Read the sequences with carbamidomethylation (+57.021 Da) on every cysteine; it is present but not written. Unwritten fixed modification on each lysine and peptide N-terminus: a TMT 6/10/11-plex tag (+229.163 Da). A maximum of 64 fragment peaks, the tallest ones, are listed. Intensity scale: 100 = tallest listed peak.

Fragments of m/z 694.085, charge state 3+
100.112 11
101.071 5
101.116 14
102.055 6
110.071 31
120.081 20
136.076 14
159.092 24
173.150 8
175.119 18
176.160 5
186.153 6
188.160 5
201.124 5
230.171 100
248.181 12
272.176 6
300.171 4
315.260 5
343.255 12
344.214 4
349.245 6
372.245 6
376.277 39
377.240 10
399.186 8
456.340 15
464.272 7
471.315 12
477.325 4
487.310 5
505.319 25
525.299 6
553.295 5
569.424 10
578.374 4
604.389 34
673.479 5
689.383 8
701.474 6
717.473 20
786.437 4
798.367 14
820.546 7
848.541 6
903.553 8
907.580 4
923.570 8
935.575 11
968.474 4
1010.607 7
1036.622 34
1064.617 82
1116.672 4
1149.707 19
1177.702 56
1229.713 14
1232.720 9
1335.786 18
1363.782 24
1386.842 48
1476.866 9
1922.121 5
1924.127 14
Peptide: NKFSELWIVEK (99%)
PTMs: only the fixed ones; Calculated mass: 2079.2337 Da; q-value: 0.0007; Source protein: Antiviral innate immune response receptor RIG-I (RIGI, O95786); Organism: Homo sapiens; Stretches of unproven order: none
Interpreted peaks: 102.06: imm(E), 120.08: imm(F), 159.09: imm(W), 230.17: cleaved tag, 272.18: int(LW-CO), 300.17: int(LW), 344.21: b1, 376.28: y1, 487.31: y2-H2O, 505.32: y2, 604.39: y3, 673.48: a2, 701.47: b2, 717.47: y4, 820.55: a3, 848.54: b3, 903.55: y5, 907.58: a4, 935.58: b4, 1036.62: a5, 1064.62: b5, 1149.71: a6, 1177.70: b6, 1232.72: y8, 1335.79: a7, 1363.78: b7, 1476.87: b8

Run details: This sample is of Homo sapiens origin. Recorded for this sample: strain: iPSC line with NKX2-1 GFP and SFTPC tdTomato reporters; material: iPSC-derived alveolar epithelial type 2 cells; genotype: doxycycline-inducible KRAS G12D in AAVS1; extract: whole proteome; tmt mix: doxycycline vs vehicle. Protease used: trypsin. Acquisition instrument: Q Exactive HF-X. Fragments with a clear isotope pattern were recalculated as singly charged ions.